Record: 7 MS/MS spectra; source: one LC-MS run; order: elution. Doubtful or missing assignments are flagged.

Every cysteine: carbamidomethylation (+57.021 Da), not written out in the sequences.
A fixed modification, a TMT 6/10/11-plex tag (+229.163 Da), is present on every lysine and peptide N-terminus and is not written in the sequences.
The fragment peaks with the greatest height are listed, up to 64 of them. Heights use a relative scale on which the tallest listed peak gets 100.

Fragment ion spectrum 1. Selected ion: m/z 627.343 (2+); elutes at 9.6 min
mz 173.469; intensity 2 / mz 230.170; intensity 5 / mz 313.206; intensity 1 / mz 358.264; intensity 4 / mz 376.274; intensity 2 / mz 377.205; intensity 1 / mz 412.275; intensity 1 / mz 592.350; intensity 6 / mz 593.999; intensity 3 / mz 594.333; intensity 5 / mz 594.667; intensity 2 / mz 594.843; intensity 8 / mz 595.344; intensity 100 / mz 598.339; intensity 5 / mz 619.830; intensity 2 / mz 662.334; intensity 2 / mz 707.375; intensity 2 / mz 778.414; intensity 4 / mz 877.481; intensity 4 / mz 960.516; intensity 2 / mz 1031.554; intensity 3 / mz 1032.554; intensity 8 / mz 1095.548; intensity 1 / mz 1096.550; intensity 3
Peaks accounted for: 230.17 (intact tag), 358.26 (y1-H2O), 376.27 (y1), 377.21 (b1), 412.28 (b2-CH4SO), 592.35 (y3), 595.34 (parent-CH4SO^2+), 598.34 (b4-CH4SO), 662.33 (b4), 707.38 (y4), 778.41 (y5), 877.48 (y6)
Call: M[Oxidation]VADSEK
Confidence: high
Explained intensity: 77%
From protein: Iron-sulfur cluster biogenesis chaperone, mitochondrial (CTHT_0033740, G0S5V3)
Protein positions: 549-555
Measured neutral mass: 1252.671 Da

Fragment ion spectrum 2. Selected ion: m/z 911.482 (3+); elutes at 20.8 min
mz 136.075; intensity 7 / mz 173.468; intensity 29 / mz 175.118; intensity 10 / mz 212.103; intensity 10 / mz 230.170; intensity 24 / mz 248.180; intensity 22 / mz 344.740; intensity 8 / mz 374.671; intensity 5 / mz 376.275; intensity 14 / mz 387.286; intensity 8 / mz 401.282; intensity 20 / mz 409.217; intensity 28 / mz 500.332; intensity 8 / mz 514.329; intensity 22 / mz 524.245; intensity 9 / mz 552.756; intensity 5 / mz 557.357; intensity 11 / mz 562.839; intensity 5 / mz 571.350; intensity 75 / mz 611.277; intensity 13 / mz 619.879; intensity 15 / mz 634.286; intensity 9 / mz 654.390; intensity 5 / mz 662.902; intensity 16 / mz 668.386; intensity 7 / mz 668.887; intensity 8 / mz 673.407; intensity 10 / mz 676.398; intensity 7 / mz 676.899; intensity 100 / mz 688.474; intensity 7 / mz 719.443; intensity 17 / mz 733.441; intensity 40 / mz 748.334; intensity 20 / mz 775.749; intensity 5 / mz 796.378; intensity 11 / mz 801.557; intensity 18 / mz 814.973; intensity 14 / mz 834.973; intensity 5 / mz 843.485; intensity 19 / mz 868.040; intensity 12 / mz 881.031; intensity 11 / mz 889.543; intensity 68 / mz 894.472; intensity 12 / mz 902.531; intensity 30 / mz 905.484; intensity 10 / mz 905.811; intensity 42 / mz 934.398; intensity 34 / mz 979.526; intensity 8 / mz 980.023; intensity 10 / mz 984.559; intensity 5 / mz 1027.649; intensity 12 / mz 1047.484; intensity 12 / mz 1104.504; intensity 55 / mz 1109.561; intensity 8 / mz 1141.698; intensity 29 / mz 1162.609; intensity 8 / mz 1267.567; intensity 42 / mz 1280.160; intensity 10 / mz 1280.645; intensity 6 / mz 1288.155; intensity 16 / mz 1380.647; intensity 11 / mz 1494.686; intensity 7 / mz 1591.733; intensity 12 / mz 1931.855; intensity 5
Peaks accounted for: 136.08 (Y immonium), 175.12 (y1), 212.10 (int. NP), 230.17 (intact tag), 344.74 (b2^2+), 374.67 (y6^2+), 401.28 (b3^2+), 409.22 (y3), 514.33 (b5^2+), 524.25 (y4), 552.76 (y10^2+), 562.84 (b6-NH3^2+), 571.35 (b6^2+), 611.28 (y5), 619.88 (b7^2+), 634.29 (y11^2+), 668.39 (b8-NH3^2+), 668.89 (b8-NH3^2+ isotope), 676.90 (b8^2+), 688.47 (b2), 733.44 (b9^2+), 748.33 (y6), 796.38 (y14^2+), 801.56 (b3), 814.97 (b10^2+), 834.97 (b11-NH3^2+), 843.49 (b11^2+), 905.48 (parent-H2O^3+), 905.81 (parent-NH3^3+), 934.40 (y8), 1027.65 (b5), 1047.48 (y9), 1104.50 (y10), 1141.70 (b6), 1162.61 (b17^2+), 1267.57 (y11), 1380.65 (y12), 1494.69 (y13), 1591.73 (y14)
Call: TKLPENPNLYGLGEHSDSFR
Confidence: very high
Explained intensity: 69%
From protein: Probable alpha/beta-glucosidase agdC (CTHT_0050770, G0SD45)
Protein positions: 163-182
Measured neutral mass: 2731.424 Da

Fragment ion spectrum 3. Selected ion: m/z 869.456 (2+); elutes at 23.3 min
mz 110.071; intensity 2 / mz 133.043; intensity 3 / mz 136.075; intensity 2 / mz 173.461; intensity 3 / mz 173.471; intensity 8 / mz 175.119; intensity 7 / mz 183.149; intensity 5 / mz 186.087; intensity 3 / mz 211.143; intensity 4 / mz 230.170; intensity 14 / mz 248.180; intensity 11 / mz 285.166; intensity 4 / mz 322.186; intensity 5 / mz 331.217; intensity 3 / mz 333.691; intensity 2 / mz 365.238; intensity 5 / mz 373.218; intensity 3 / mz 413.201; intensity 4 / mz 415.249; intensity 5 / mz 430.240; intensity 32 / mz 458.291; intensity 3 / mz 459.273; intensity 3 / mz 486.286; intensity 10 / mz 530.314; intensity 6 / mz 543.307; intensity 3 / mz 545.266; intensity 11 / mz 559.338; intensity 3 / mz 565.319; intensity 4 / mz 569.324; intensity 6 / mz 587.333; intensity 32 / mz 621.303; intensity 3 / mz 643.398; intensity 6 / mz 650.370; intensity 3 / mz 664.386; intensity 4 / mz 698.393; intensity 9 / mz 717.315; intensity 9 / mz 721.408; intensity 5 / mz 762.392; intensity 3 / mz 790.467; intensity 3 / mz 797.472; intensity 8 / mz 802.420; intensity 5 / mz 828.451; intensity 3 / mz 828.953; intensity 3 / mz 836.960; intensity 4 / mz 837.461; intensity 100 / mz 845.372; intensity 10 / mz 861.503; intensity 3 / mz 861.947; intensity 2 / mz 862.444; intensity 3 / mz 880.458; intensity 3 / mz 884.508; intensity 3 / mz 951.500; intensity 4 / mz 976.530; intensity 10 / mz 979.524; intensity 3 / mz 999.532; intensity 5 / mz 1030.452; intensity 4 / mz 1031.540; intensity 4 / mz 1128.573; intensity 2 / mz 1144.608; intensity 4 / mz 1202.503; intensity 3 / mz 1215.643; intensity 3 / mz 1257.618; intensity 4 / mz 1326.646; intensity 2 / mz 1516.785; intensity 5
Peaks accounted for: 175.12 (y1), 230.17 (intact tag), 285.17 (y2-H2O), 331.22 (b1), 459.27 (b2), 530.31 (b3), 643.40 (b4), 698.39 (y7-CH4SO), 762.39 (y7), 790.47 (b5), 837.46 (parent-CH4SO^2+), 861.50 (b6), 976.53 (b7), 1144.61 (y11-CH4SO), 1215.64 (y12-CH4SO)
Call: TQALFADM[Oxidation]LGAAQR
Confidence: high
Explained intensity: 39%
From protein: PH domain-containing protein (CTHT_0043960, G0S8Z2)
Protein positions: 309-322
Measured neutral mass: 1736.897 Da

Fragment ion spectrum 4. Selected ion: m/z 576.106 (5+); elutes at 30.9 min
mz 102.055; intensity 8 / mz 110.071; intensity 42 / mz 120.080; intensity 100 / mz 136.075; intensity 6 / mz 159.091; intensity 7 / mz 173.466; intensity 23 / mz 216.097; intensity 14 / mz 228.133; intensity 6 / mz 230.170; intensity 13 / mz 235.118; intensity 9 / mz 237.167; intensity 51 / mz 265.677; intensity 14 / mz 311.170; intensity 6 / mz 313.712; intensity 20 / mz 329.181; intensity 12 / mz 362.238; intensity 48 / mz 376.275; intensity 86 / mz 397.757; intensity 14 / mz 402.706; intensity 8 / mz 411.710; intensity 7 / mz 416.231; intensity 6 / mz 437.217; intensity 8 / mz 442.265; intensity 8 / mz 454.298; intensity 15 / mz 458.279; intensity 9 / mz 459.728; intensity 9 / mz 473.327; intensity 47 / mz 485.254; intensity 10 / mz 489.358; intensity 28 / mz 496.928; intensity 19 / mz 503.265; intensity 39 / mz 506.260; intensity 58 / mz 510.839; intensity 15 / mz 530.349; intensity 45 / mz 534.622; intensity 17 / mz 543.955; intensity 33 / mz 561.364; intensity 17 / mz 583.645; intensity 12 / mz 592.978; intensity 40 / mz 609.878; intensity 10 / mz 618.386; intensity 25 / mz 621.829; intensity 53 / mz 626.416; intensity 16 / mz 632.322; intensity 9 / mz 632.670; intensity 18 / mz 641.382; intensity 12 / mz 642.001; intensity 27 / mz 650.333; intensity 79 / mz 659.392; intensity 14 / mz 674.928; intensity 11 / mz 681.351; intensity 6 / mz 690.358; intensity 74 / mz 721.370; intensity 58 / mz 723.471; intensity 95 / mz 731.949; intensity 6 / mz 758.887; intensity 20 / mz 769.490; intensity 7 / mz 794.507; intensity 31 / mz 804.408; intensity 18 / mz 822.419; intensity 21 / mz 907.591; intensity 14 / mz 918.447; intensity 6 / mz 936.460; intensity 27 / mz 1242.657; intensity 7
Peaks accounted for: 102.06 (E immonium), 110.07 (H immonium), 120.08 (F immonium), 230.17 (intact tag), 237.17 (y2^2+), 265.68 (y3^2+), 376.28 (y1), 458.28 (b2), 473.33 (y2), 506.26 (b11^3+), 530.35 (y3), 543.96 (b12^3+), 592.98 (b13^3+), 621.83 (b9^2+), 641.38 (y4-H2O), 642.00 (b14^3+), 659.39 (y4), 681.35 (b10-H2O^2+), 690.36 (b10^2+), 758.89 (b11^2+), 1242.66 (b9)
Call: LDRGDELVDHHIFFFFEGPK
Confidence: high
Explained intensity: 48%
From protein: VOC domain-containing protein (CTHT_0037460, G0S7Y6)
Protein positions: 211-230
Measured neutral mass: 2875.494 Da

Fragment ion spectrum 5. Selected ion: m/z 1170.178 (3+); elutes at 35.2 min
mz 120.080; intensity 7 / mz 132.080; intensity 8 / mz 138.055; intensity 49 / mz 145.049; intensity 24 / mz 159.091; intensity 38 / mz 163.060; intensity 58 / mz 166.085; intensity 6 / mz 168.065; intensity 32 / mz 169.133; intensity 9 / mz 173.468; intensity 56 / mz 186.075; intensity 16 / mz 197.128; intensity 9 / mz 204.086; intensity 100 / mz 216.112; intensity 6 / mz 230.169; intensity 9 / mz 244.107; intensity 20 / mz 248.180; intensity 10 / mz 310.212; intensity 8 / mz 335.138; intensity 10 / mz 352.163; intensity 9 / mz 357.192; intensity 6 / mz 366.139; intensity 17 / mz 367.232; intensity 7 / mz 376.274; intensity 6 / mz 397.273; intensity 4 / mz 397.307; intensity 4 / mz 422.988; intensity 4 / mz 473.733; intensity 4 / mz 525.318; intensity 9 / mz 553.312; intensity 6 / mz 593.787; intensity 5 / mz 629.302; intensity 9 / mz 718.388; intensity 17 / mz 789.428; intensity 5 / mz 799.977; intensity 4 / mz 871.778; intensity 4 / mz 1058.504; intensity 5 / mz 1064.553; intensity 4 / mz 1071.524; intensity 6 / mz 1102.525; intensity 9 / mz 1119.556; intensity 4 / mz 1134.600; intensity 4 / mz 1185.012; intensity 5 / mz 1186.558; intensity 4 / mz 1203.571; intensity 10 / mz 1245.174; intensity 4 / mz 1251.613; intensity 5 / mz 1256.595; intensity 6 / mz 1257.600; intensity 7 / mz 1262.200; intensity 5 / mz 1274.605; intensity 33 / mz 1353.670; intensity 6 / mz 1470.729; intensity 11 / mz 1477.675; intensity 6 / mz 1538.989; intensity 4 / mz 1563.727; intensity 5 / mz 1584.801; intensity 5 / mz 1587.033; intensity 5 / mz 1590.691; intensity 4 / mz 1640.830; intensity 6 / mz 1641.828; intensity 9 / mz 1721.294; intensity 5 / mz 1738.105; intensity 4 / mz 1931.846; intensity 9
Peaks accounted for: none
Call: unidentified
Measured neutral mass: 3507.512 Da

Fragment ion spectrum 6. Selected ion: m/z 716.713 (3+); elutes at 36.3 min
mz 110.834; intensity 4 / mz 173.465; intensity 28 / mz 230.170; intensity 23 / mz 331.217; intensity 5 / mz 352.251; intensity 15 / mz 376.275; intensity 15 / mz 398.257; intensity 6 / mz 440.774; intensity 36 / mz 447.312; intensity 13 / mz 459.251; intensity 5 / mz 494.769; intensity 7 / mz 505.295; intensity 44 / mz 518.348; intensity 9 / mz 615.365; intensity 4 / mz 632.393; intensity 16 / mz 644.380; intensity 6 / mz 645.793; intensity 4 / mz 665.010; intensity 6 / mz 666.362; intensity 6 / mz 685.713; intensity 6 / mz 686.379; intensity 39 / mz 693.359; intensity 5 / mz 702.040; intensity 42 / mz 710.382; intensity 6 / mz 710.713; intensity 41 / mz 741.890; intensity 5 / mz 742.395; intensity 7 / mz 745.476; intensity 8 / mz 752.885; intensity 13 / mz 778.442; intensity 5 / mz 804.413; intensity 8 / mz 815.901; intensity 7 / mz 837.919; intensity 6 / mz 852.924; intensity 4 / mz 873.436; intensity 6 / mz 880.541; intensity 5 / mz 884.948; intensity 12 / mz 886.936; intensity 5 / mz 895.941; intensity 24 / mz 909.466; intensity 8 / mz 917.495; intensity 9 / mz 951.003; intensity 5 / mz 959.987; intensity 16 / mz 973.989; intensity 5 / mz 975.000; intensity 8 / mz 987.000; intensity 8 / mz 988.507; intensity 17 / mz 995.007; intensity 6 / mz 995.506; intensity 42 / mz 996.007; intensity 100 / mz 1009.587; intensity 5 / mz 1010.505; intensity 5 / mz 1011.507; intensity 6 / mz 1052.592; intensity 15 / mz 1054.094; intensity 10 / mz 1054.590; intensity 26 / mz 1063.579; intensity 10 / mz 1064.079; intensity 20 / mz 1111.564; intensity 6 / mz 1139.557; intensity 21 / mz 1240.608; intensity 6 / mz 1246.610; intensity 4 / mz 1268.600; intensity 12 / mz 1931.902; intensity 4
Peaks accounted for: none
Call: not identified
Measured neutral mass: 2147.117 Da

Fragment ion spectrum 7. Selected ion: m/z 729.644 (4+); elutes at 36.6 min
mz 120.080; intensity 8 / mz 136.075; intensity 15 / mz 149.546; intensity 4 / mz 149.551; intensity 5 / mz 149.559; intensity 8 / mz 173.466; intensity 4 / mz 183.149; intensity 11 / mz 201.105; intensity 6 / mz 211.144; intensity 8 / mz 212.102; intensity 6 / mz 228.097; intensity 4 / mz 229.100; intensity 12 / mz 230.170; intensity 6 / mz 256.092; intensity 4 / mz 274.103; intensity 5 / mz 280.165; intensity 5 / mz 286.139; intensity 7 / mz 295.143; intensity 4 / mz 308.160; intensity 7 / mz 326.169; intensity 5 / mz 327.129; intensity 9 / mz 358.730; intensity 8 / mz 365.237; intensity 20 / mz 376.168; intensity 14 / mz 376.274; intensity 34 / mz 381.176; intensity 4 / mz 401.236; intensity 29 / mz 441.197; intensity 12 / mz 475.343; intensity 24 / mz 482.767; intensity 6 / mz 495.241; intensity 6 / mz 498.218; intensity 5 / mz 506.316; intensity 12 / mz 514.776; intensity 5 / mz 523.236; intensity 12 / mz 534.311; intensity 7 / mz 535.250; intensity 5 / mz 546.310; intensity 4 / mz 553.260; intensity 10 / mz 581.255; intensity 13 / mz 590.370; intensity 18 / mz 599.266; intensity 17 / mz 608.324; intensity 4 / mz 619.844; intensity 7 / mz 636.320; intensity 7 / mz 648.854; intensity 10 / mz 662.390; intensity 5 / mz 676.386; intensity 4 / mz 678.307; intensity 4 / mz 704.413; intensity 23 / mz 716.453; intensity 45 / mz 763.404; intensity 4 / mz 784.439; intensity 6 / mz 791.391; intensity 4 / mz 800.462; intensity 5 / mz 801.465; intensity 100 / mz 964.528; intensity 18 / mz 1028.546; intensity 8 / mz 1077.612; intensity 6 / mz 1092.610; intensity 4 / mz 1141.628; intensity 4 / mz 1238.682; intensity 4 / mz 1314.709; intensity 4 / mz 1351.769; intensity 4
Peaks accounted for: none
Call: no reliable match
Measured neutral mass: 2914.547 Da

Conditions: The sample under study is from Thermochaetoides thermophila. Recorded for this sample: strain: CGMCC 3.17990; material: mycelium; medium: CCM medium; time: 3 days growth; temperature: 30, 50 and 55 °C mixed in one TMT set; fraction: 4. The protease here was trypsin. For these measurements the instrument was Q Exactive Plus and fragmentation was done by HCD.